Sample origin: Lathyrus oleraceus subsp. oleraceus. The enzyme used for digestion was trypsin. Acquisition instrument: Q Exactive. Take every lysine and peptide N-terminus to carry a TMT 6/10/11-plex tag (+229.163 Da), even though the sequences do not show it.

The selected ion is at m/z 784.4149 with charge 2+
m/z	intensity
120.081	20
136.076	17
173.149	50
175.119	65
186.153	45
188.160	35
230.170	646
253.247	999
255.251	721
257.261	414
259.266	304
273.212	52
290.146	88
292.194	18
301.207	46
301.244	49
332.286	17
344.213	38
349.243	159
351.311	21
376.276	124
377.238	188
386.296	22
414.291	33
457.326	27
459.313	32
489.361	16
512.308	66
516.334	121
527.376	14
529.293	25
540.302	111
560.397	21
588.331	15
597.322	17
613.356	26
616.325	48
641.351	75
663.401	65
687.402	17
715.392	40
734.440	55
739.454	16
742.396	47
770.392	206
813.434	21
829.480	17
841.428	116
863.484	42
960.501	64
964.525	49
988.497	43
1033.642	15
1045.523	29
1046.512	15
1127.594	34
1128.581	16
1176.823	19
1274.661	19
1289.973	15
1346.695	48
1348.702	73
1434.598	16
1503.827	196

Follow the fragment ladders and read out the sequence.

The precursor m/z of 784.4149 at charge 2+ translates to a neutral mass of 1566.815 Da.

b series from the N-terminal end, starting value H+ (1.007):
b1 377.238: +376.231 = F with the terminal +229.16
b2 540.302: +163.064 = Y
b3 641.351: +101.049 = T
b4 770.392: +129.041 = E
b5 841.428: +71.036 = A
b6 988.497: +147.069 = F
b7 1045.523: +57.026 = G
Taking water and the last b ion from MH+ leaves 504.29 = possibly K(+229.16) + M(+15.99) (order not shown)

Combined: FYTEAFG<gap 504.29>. These steps give only the mass of each gap.

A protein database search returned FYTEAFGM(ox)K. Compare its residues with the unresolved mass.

504.29 = M(ox)K(tmt) (calculated 504.293)
Its calculated mass is 1566.816 Da, and the precursor gives 1566.815.

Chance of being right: 0.99
Labelled peaks: whole tag 230.17; b4 770.39; b1 377.24; a1 349.24; y1 376.28; y3-CH4SO 516.33; b5 841.43; b2 540.30; b3 641.35; a2 512.31; y4-CH4SO 663.40; a6 960.50; y5-CH4SO 734.44; y7-CH4SO 964.53; a4 742.40; b6 988.50; y6-CH4SO 863.48; y8-CH4SO 1127.59; y2-CH4SO 459.31; b7 1045.52; a3 613.36; a5 813.43; imm F 120.08; imm Y 136.08